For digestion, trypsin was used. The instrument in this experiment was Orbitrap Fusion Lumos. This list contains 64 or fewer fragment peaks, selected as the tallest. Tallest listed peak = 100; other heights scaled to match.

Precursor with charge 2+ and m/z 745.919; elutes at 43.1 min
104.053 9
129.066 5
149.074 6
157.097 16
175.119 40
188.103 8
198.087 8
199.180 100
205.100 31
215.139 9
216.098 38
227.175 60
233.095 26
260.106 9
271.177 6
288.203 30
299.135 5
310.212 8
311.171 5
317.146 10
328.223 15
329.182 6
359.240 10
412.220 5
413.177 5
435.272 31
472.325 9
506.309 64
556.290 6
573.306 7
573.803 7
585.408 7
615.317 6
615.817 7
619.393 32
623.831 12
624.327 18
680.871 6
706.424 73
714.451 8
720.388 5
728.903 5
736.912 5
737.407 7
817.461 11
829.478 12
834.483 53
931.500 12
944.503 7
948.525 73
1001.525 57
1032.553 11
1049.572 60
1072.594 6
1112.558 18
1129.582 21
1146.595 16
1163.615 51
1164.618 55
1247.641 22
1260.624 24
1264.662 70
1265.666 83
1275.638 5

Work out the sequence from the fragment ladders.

Converting the precursor at m/z 745.919 (2+) to neutral mass gives 1489.823 Da.

y ladder as read from the C-terminus, with water plus a proton (19.018) as the base:
y1 175.119: +156.101 = R
y2 288.203: +113.084 = L/I
y3 435.272: +147.069 = F
y4 506.309: +71.037 = A
y5 619.393: +113.084 = L/I
y6 706.424: +87.031 = S
y7 834.483: +128.059 = Q
y8 948.525: +114.042 = N
y9 1049.572: +101.047 = T
y10 1163.615: +114.043 = N
y11 1264.662: +101.047 = T
Last y ion to whole peptide (MH+): 226.17 = possibly L/I + L/I

Starting from a proton (1.007), the b series reads from the N-terminus:
b2 227.175: +226.168 = possibly L/I + L/I
b3 328.223: +101.048 = T

These singly charged ions give only part of the sequence: {226.168}TNTNQSLAFLR. Each L may be isoleucine.

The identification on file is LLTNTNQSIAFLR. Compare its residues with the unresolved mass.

Gap 226.168 -> LL (226.168)
The whole peptide comes to 1489.825 Da, against 1489.823 measured.

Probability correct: 99%
Fragment assignments: y1 175.119, y2 288.203, y3 435.272, y4 506.309, y5 619.393, y6 706.424, y7 834.483, y8 948.525, y9 1049.572, y10 1163.615, y11 1264.662, b2 227.175, b3 328.223, y2-NH3 271.177, y7-NH3 817.461, y8-NH3 931.500, y9-NH3 1032.553, y10-NH3 1146.595, y10-H2O(2+) 573.306, y10-NH3(2+) 573.803, y11-NH3 1247.641, y11-H2O(2+) 623.831, y11-NH3(2+) 624.327, b3-H2O 310.212, a2 199.180, parent-H2O(2+) 736.912, parent-NH3(2+) 737.407, internal TN-CO 188.103, internal TN-H2O 198.087, internal LT 215.139, internal TN 216.098, internal TNT-H2O 299.135, internal LTN-H2O 311.171, internal TNT 317.146, internal LTN 329.182, y10 13C 1164.618, y11 13C 1265.666